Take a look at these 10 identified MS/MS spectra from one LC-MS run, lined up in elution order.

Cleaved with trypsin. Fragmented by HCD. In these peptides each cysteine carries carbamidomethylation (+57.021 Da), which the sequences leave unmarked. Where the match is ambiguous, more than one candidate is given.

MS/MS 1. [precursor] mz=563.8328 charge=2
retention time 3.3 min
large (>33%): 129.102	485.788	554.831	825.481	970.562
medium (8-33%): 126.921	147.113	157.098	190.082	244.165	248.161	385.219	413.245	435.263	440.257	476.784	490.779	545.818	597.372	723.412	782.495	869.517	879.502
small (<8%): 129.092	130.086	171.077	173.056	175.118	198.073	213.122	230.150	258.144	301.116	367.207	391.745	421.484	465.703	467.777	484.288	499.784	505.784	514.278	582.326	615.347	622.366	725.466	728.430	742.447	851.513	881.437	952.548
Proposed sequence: GVTSGKLVHTK
Conf.: confident
Molecular formula: C49H87N15O15
Monoisotopic mass: 1125.6506 Da
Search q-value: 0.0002
Residues the ladder does not order: G1-V2
Fragment assignments: 129.102 (a2) | 130.086 (y1-NH3) | 147.113 (y1) | 157.098 (b2) | 230.150 (a3) | 248.161 (y2) | 258.144 (b3) | 367.207 (y3-H2O) | 385.219 (y3) | 391.745 (y7++) | 435.263 (y8++) | 440.257 (b9++) | 476.784 (y9-H2O++) | 484.288 (y4) | 485.788 (y9++) | 490.779 (b10++) | 554.831 (precursor-H2O++) | 597.372 (y5) | 725.466 (y6) | 742.447 (b8) | 782.495 (y7) | 851.513 (y8-H2O) | 869.517 (y8) | 879.502 (b9) | 952.548 (y9-H2O) | 970.562 (y9)

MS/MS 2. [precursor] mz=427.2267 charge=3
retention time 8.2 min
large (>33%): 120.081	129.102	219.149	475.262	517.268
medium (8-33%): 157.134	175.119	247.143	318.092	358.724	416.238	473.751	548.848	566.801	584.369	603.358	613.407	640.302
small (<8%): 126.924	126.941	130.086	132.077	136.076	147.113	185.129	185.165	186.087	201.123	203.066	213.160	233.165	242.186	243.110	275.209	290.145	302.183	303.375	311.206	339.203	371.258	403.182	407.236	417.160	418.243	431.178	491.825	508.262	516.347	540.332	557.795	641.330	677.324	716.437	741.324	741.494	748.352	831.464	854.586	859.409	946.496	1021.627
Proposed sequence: FVSDDLKGKDR
Conf.: confident
Molecular formula: C55H90N16O19
Monoisotopic mass: 1278.6568 Da
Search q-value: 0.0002
Residues the ladder does not order: none
Fragment assignments: 120.081 (Imm-F) | 175.119 (y1) | 203.066 (SD internal) | 219.149 (a2) | 242.186 (LK internal) | 247.143 (b2) | 290.145 (y2) | 302.183 (y5++) | 318.092 (SDD internal) | 358.724 (y6++) | 407.236 (y7-H2O++) | 416.238 (y7++) | 417.160 (VSDD internal) | 418.243 (y3) | 431.178 (SDDL internal) | 473.751 (y8++) | 475.262 (y4) | 508.262 (y9-H2O++) | 517.268 (y9++) | 557.795 (y10-H2O++) | 566.801 (y10++) | 603.358 (y5) | 716.437 (y6) | 831.464 (y7) | 946.496 (y8)
Further peaks fit a co-eluting peptide: LANQIKPGAIKK/3 at m/z 427.61, with 147.113 (y1) | 185.129 (b2) | 275.209 (y2) | 516.347 (y5) | 613.407 (y6) | 741.494 (y7) | 854.586 (y8)

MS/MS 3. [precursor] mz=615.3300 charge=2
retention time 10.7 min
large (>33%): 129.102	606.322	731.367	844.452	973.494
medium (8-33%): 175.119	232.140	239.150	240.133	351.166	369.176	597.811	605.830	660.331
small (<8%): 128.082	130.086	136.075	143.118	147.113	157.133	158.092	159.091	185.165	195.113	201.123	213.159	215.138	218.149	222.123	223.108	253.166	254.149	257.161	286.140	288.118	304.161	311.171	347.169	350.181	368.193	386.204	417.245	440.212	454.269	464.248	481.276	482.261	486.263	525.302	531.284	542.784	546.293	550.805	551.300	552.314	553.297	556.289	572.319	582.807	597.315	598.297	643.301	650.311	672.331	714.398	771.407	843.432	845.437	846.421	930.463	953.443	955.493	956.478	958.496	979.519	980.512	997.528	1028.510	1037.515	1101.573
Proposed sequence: QKELANELER
Conf.: confident
Molecular formula: C51H88N16O19
Monoisotopic mass: 1228.6412 Da
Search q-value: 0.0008
Residues the ladder does not order: none
Fragment assignments: 158.092 (y1-NH3) | 175.119 (y1) | 239.150 (b2-H2O) | 240.133 (b2-NH3) | 257.161 (b2) | 304.161 (y2) | 368.193 (b3-H2O) | 369.176 (b3-NH3) | 386.204 (b3) | 417.245 (y3) | 481.276 (b4-H2O) | 482.261 (b4-NH3) | 542.784 (y9-NH3++) | 546.293 (y4) | 551.300 (y9++) | 552.314 (b5-H2O) | 553.297 (b5-NH3) | 606.322 (precursor-H2O++) | 643.301 (y5-NH3) | 660.331 (y5) | 731.367 (y6) | 844.452 (y7) | 973.494 (y8)

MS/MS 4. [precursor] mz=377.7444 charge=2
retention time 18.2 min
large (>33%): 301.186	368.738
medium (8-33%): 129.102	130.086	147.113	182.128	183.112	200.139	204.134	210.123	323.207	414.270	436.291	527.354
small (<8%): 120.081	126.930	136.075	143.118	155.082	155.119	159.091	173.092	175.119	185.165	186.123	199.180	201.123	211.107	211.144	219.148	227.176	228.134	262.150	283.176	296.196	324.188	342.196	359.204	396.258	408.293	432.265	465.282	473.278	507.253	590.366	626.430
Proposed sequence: QVILPGK
Conf.: confident
Molecular formula: C35H63N9O9
Monoisotopic mass: 753.4749 Da
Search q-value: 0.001
Residues the ladder does not order: Q1-V2
Fragment assignments: 129.102 (y1-H2O) | 130.086 (y1-NH3) | 147.113 (y1) | 155.082 (PG internal) | 186.123 (y2-H2O) | 199.180 (IL-CO internal) | 200.139 (a2) | 204.134 (y2) | 210.123 (b2-H2O) | 211.107 (b2-NH3) | 211.144 (LP internal) | 227.176 (IL internal) | 228.134 (b2) | 283.176 (y3-H2O) | 301.186 (y3) | 323.207 (b3-H2O) | 324.188 (b3-NH3) | 368.738 (precursor-H2O++) | 396.258 (y4-H2O) | 414.270 (y4) | 436.291 (b4-H2O) | 527.354 (y5) | 590.366 (b6-H2O)

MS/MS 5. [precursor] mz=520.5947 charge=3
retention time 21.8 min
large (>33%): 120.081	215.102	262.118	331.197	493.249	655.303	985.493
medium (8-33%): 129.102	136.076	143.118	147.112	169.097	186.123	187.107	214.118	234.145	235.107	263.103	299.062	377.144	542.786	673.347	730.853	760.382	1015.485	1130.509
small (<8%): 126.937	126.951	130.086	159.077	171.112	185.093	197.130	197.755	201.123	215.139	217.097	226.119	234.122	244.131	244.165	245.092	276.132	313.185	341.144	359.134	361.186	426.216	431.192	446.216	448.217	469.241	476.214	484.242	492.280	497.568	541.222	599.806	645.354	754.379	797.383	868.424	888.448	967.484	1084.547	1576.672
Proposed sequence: VDFNVPQDKADPSK
Conf.: confident
Molecular formula: C68H106N18O24
Monoisotopic mass: 1558.7627 Da
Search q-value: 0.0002
Residues the ladder does not order: K9-D11
Fragment assignments: 120.081 (Imm-F) | 129.102 (y1-H2O) | 130.086 (y1-NH3) | 147.112 (y1) | 185.093 (PS internal) | 186.123 (NV-CO internal) | 187.107 (a2) | 197.130 (VP internal) | 214.118 (NV internal) | 215.102 (b2) | 226.119 (PQ internal) | 234.122 (FN-CO internal) | 234.145 (y2) | 235.107 (DF-CO internal) | 244.131 (DK internal) | 262.118 (FN internal) | 263.103 (DF internal) | 313.185 (y3-H2O) | 331.197 (y3) | 341.144 (PQD internal) | 361.186 (FNV internal) | 377.144 (DFN internal) | 448.217 (a4) | 469.241 (PQDK internal) | 476.214 (b4) | 484.242 (y9-H2O++) | 493.249 (y9++) | 542.786 (y10++) | 599.806 (y11++) | 645.354 (y6) | 655.303 (b6-NH3) | 673.347 (y12++) | 730.853 (y13++) | 760.382 (y7) | 888.448 (y8) | 967.484 (y9-H2O) | 985.493 (y9)

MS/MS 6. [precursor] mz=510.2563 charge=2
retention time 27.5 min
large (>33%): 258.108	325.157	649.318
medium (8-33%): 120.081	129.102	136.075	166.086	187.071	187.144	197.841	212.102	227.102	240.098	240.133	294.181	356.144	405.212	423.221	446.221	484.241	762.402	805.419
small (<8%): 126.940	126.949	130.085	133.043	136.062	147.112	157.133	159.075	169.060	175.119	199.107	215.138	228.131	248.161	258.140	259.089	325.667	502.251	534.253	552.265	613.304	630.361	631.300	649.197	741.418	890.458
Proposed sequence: EGALPEEKF
Conf.: confident
Molecular formula: C46H70N10O16
Monoisotopic mass: 1018.4971 Da
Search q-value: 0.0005
Residues the ladder does not order: none
Fragment assignments: 120.081 (Imm-F) | 159.075 (a2) | 166.086 (y1) | 169.060 (b2-H2O) | 187.071 (b2) | 199.107 (PE-CO internal) | 227.102 (PE internal) | 240.098 (b3-H2O) | 258.108 (b3) | 294.181 (y2) | 356.144 (PEE internal) | 405.212 (y3-H2O) | 423.221 (y3) | 484.241 (PEEK internal) | 534.253 (y4-H2O) | 552.265 (y4) | 631.300 (y5-H2O) | 649.318 (y5) | 762.402 (y6) | 890.458 (y8)

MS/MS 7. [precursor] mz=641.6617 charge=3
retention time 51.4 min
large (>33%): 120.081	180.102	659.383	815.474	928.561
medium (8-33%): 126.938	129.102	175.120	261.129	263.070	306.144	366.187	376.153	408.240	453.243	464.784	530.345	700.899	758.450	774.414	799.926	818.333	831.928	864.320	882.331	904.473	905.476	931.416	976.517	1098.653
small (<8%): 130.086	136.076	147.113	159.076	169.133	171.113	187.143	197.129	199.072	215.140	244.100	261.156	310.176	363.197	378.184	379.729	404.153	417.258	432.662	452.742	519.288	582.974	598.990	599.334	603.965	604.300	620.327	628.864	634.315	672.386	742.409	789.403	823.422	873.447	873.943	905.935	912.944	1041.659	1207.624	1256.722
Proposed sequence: IM(ox)DM(ox)GSGTGLLGVELNKR
Conf.: confident
Molecular formula: C79H139N23O28S2
Monoisotopic mass: 1921.9601 Da
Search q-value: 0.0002
Residues the ladder does not order: G7-T8, N16-K17
Fragment assignments: 159.076 (GT internal) | 171.113 (GL internal) | 175.120 (y1) | 197.129 (b2-CH4SO) | 261.129 (b2) | 263.070 (M(ox)D internal) | 376.153 (b3) | 379.729 (y6++) | 408.240 (y7++) | 417.258 (y3) | 464.784 (y8++) | 530.345 (y4) | 603.965 (y17+++) | 604.300 (y17+++ iso1) | 620.327 (precursor-CH4SO+++) | 628.864 (y12++) | 659.383 (y5) | 672.386 (y13++) | 700.899 (y14++) | 758.450 (y6) | 774.414 (y15++) | 799.926 (y16-CH4SO++) | 815.474 (y7) | 818.333 (b9-CH4SO) | 823.422 (y16-NH3++) | 831.928 (y16++) | 864.320 (b9-H2O) | 882.331 (b9) | 928.561 (y8) | 931.416 (b10-CH4SO) | 1041.659 (y9) | 1098.653 (y10) | 1256.722 (y12)

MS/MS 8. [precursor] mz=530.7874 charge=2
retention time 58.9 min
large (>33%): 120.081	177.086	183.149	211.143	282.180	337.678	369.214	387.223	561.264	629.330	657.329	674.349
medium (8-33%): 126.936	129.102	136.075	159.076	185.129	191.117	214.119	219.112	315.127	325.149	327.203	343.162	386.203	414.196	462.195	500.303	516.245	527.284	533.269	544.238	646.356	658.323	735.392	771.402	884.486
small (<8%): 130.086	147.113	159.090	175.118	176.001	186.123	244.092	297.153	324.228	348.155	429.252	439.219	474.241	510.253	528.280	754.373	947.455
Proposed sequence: FAENVLPLAS
Conf.: confident
Molecular formula: C49H77N11O15
Monoisotopic mass: 1059.5601 Da
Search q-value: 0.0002
Residues the ladder does not order: F1-A2, A9-S10
Fragment assignments: 120.081 (Imm-F) | 159.076 (y2-H2O) | 177.086 (y2) | 183.149 (LP-CO internal) | 185.129 (LA internal) | 186.123 (NV-CO internal) | 191.117 (a2) | 211.143 (LP internal) | 214.119 (NV internal) | 219.112 (b2) | 244.092 (EN internal) | 282.180 (PLA internal) | 315.127 (AEN internal) | 324.228 (LPL internal) | 325.149 (ENV-H2O internal) | 327.203 (NVL internal) | 343.162 (ENV internal) | 348.155 (b3) | 369.214 (y4-H2O) | 387.223 (y4) | 414.196 (AENV internal) | 462.195 (b4) | 500.303 (y5) | 533.269 (a5) | 544.238 (b5-NH3) | 561.264 (b5) | 646.356 (a6) | 674.349 (b6) | 754.373 (b7-NH3) | 771.402 (b7) | 884.486 (b8)

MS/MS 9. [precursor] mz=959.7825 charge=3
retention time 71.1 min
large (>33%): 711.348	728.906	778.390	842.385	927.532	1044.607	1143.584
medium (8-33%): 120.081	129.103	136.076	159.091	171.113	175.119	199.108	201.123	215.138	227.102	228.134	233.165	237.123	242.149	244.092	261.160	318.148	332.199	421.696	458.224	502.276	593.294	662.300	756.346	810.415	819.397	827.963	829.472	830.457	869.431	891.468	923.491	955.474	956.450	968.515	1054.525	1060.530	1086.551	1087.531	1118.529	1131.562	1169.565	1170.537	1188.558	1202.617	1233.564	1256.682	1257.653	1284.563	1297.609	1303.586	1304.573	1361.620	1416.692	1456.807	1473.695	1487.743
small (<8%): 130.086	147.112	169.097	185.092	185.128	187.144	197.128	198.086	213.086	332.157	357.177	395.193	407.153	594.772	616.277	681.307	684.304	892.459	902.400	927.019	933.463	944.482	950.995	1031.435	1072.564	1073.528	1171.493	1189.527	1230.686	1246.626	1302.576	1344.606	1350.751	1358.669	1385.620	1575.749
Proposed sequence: GSAPDSTTGQEGTITLQDYLPEM(ox)FFR
Conf.: fairly confident
Molecular formula: C125H189N31O45S
Monoisotopic mass: 2876.3175 Da
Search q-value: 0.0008
Residues the ladder does not order: G1-T7, T8-Q10, G12-I14, T15-L16, P21-F25
Fragment assignments: 120.081 (Imm-F) | 136.076 (Imm-Y) | 175.119 (y1) | 198.086 (b3-H2O) | 357.177 (LQD internal) | 421.696 (y6++) | 458.224 (TLQD internal) | 681.307 (y10++) | 778.390 (y6-CH4SO) | 842.385 (y6) | 891.468 (y7-CH4SO) | 902.400 (b10) | 955.474 (y7) | 1031.435 (b11) | 1118.529 (y8) | 1131.562 (y19++) | 1169.565 (y9-CH4SO) | 1171.493 (b13-H2O) | 1233.564 (y9) | 1284.563 (b14-H2O) | 1302.576 (b14) | 1344.606 (y10-NH3) | 1361.620 (y10) | 1385.620 (b15-H2O) | 1575.749 (y12)

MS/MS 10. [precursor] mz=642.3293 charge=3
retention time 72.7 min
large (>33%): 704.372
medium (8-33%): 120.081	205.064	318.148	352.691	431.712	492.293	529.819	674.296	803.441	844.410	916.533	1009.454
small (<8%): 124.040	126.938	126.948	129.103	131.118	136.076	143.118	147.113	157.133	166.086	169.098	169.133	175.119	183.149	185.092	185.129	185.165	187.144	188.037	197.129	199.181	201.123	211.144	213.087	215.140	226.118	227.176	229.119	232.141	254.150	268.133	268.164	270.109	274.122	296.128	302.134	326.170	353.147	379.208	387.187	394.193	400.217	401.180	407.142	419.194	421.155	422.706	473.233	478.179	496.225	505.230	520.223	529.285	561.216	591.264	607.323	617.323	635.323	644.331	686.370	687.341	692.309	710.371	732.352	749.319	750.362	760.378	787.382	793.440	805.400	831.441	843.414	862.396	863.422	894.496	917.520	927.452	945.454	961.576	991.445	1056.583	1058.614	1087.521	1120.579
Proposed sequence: ICM(ox)VATIGM(ox)IVPDLFGR
Conf.: confident
Molecular formula: C84H141N21O24S3
Monoisotopic mass: 1923.9620 Da
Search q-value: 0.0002
Residues the ladder does not order: I1-C2, G8-M9
Fragment assignments: 120.081 (Imm-F) | 169.133 (VP-CO internal) | 175.119 (y1) | 185.092 (PD-CO internal) | 187.144 (TI-CO internal) | 197.129 (VP internal) | 201.123 (DL-CO internal) | 205.064 (GM(ox) internal) | 213.087 (PD internal) | 215.140 (TI internal) | 229.119 (DL internal) | 232.141 (y2) | 274.122 (b2) | 318.148 (M(ox)VA internal) | 326.170 (PDL internal) | 352.691 (y6++) | 379.208 (y3) | 407.142 (CM(ox)V internal) | 419.194 (M(ox)VAT internal) | 421.155 (b3) | 478.179 (CM(ox)VA internal) | 492.293 (y4) | 520.223 (b4) | 591.264 (b5) | 607.323 (y5) | 674.296 (b6-H2O) | 686.370 (y6-H2O) | 687.341 (y6-NH3) | 692.309 (b6) | 704.372 (y6) | 787.382 (b7-H2O) | 803.441 (y7) | 805.400 (b7) | 844.410 (b8-H2O) | 916.533 (y8) | 945.454 (b9-CH4SO) | 991.445 (b9-H2O) | 1009.454 (b9) | 1056.583 (y10-CH4SO) | 1120.579 (y10)